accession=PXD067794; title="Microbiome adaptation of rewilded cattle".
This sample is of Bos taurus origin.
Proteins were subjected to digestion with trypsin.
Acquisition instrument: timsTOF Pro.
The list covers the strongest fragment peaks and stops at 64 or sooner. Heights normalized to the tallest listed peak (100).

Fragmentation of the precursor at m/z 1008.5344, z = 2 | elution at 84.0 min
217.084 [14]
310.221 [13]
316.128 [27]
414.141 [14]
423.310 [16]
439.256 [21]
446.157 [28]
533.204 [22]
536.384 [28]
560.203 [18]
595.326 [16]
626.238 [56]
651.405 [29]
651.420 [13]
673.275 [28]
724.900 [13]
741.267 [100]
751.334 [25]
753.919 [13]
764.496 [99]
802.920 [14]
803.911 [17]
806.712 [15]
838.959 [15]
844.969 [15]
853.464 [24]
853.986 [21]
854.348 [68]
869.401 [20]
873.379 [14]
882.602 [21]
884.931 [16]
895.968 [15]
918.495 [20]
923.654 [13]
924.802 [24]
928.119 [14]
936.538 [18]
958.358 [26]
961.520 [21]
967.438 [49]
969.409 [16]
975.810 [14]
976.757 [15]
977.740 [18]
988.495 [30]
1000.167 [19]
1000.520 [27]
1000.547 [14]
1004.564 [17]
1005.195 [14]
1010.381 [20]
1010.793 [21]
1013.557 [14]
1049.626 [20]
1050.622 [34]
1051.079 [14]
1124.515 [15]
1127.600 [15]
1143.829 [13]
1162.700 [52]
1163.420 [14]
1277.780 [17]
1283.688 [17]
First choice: LVPLLDIGDIIIDGGNSEY [0.90]
Mass error: +3.9 ppm; Matched intensity: 36%; Backbone bonds with an ion: 8 of 18; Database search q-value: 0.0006; From protein: 6-phosphogluconate dehydrogenase, decarboxylating (PGD, A0A3S5ZPM3); Organism: Bos taurus; Precursor neutral mass: 2015.054 Da
Peak labels:
* 439.26 = internal PLLD
* 536.38 = b5
* 626.24 = y6
* 651.41 = b6
* 741.27 = y7
* 764.50 = b7
* 854.35 = y8
* 936.54 = b9
* 967.44 = y9
* 1049.63 = b10
* 1162.70 = b11